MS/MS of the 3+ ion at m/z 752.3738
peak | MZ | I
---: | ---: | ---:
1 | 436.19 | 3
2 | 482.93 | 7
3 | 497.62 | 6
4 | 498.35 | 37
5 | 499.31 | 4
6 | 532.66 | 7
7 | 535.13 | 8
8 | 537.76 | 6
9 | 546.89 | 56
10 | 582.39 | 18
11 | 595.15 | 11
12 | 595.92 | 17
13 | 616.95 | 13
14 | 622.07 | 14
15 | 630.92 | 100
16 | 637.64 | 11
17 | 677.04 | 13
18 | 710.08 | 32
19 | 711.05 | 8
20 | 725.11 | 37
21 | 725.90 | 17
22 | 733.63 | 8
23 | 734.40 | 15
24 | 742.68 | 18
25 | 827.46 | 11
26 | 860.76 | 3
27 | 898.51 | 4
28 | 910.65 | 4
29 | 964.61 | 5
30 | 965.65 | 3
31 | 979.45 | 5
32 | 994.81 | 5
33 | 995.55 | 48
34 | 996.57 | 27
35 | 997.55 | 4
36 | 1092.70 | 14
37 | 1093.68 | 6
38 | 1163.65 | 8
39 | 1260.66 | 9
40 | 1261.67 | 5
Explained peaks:
y3+ +HNR(+10): 436.19
y6+ +YEV: 827.46
y7+ +A: 898.51
y8+ +P: 995.55
y8++: 498.35
y10+ +PA: 1163.65
y10++: 582.39
b8+: 964.61
b8++: 482.93
b9+ +Q: 1092.70
b9++: 546.89
b10++ +P: 595.15
b11+ +A: 1260.66
b11++: 630.92
b16++: 910.65
b9-H2O++: 537.76
b11-H2O++: 622.07
b8+ isotope: 965.65
y8+ isotope: 996.57
b9+ isotope: 1093.68
b11+ isotope: 1261.67
Top hit: TSTLR(+10)HEEQPAPAYEVHNR(+10) (99%)
Modifications: a heavy SILAC label on R5 and a heavy SILAC label on R19; Calculated monoisotopic mass: 2254.0994 Da; Mass error: +0.1 ppm; Bond coverage: 7 of 18; Protein: Tight junction protein 1 (Tjp1, P39447); Observed mass: 2254.100 Da; Stretches of unproven order: T1-E8, Y14-V16, H17-R19

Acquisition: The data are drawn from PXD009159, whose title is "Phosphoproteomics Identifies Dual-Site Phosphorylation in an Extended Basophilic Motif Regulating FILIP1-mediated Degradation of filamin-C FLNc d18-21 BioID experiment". The sample was prepared from Mus musculus. Peptides were generated by digestion with trypsin. The experiment used LTQ Orbitrap Elite as its mass spectrometer. Fragment tolerance: 0.5 m/z.